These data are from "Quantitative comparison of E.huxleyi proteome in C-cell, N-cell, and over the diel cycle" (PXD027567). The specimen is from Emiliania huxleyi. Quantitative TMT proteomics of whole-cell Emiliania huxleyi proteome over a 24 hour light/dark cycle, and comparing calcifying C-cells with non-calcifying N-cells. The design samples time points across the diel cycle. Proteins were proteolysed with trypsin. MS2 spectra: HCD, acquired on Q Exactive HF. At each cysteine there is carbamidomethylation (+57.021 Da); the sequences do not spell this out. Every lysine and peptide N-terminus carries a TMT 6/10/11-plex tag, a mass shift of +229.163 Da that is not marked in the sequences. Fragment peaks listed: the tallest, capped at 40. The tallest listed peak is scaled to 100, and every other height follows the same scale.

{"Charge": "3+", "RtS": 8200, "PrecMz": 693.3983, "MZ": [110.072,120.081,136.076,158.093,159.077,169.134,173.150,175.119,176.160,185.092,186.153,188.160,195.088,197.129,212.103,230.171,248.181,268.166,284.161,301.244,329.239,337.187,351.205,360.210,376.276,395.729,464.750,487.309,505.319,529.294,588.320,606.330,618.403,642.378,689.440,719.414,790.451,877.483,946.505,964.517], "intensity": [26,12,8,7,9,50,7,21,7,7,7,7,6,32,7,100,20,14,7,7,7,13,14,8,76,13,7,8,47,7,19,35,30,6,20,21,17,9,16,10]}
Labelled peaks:
internal-AS	159.077
internal-PV-28	169.134
internal-SP	185.092
internal-PV	197.129
cleaved tag	230.171
internal-PVA	268.166
internal-SPV	284.161
y1	376.276
y2-18	487.309
y2	505.319
b4-18	588.320
b4	606.330
y3	618.403
y4	689.440
b5	719.414
b6	790.451
b7	877.483
b8-18	946.505
b8	964.517
Rank 1: TSSTIASSPVASAALEK
Match confidence: very high, 99%
Modifications: only the fixed ones | Theoretical neutral mass: 2077.1672 Da | Intensity explained: 71% | Cleavages seen: 9 of 16 | Protein match: Uncharacterized protein (EMIHUDRAFT_453643, R1D9U7) | Protein's organism: Emiliania huxleyi